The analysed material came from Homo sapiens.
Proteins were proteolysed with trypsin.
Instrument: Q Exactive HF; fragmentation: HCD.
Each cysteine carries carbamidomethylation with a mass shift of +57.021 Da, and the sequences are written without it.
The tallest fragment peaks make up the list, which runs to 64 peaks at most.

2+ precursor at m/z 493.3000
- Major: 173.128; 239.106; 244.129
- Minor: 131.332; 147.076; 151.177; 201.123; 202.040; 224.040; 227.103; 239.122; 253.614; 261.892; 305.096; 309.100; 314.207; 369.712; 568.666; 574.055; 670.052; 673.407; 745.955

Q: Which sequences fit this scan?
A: SLLLTTIPQ (0.98)

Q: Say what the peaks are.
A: 147.076 -> y(1) | 244.129 -> y(2) | 201.123 -> b(2) | 314.207 -> b(3) | 227.103 -> y(2)-NH3 | 173.128 -> a(2)

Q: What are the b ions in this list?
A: b2 and b3.